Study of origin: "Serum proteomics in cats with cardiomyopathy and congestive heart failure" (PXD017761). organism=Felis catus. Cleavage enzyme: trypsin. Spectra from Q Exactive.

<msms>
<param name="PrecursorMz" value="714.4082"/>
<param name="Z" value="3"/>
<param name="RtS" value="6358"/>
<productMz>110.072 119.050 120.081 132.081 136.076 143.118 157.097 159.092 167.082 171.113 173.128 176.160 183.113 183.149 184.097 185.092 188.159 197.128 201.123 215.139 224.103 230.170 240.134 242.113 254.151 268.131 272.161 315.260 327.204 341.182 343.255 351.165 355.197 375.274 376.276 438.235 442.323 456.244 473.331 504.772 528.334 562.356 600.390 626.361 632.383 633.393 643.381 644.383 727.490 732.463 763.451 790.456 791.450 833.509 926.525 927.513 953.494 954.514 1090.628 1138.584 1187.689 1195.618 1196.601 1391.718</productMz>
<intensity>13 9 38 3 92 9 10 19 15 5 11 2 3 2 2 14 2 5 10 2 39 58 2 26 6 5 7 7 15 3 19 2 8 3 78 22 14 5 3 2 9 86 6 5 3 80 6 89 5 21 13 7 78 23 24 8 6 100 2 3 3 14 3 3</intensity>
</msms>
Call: [TMT6plex]-LVSDFYPSGLTVAWK[TMT6plex]
ID confidence: 0.99
Modifications: a TMT 6/10/11-plex tag on the N-terminus and a TMT 6/10/11-plex tag on K15; Molecular formula: C97[13C]8H159N19[15N]2O26; Calculated mass: 2140.1974 Da; Error: +2.5 ppm; Intensity explained: 87%; Bonds covered: 11 of 14; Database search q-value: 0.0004; Measured neutral mass: 2140.203 Da; Cleavage: one end was not made by the enzyme
Peak assignments:
y1	376.276
y2	562.356
y3	633.393
y4	732.463
y5	833.509
y9	1187.689
b1	343.255
b2	442.323
b4	644.383
b5	791.450
b6	954.514
b9	1195.618
a1	315.260
a5	763.451
a6	926.525
internal-GL-28	143.118
internal-PS-28	157.097
internal-PS-18	167.082
internal-GL	171.113
internal-TV-28	173.128
internal-TV-18	183.113
internal-PS	185.092
internal-LT-18	197.128
internal-TV	201.123
internal-LT	215.139
internal-PSG-18	224.103
internal-PSG	242.113
internal-GLT-18	254.151
internal-GLT	272.161
internal-PSGL	355.197
internal-PSGLT	456.244
imm. F	120.081
imm. Y	136.076
imm. W	159.092
whole tag	230.170